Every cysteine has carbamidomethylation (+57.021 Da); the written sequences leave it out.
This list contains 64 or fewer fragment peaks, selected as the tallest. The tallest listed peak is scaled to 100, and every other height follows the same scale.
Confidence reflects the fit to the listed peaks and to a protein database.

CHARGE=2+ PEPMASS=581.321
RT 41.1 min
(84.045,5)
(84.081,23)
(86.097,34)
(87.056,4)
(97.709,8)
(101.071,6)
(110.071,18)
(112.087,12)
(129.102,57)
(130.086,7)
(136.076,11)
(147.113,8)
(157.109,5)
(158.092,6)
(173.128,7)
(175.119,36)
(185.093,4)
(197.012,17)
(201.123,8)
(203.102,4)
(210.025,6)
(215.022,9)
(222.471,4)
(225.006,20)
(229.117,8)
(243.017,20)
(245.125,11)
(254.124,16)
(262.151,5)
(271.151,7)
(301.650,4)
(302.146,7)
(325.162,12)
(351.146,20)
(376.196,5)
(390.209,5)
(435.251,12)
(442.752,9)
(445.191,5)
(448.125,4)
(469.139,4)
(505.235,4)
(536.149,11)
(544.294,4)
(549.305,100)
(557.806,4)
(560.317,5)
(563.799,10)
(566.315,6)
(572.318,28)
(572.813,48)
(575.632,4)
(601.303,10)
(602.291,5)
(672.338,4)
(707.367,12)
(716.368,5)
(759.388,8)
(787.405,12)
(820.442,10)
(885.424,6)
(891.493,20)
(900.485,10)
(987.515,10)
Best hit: NRAISSSAISR, 0.99
Mods: none | Calculated monoisotopic mass: 1160.6262 Da | Share of listed intensity explained: 37% | Neutral mass: 1160.627 Da | Stretches of unproven order: N1-R2
Matched peaks:
immonium L/I: 86.097
a1: 87.056
immonium R-NH3: 112.087
y1-H2O: 157.109
y1-NH3: 158.092
y1: 175.119
y2-NH3: 245.125
b2-NH3: 254.124
y2: 262.151
b2: 271.151
b3-NH3: 325.162
prec-H2O++: 572.318
prec-NH3++: 572.813
y7: 707.367
b7: 716.368
b8: 787.405
y8: 820.442
y9: 891.493
b9: 900.485
b10: 987.515

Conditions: The study's record names Homo sapiens and Mus musculus. The proteins were cleaved with trypsin. Analysis was carried out on Q Exactive.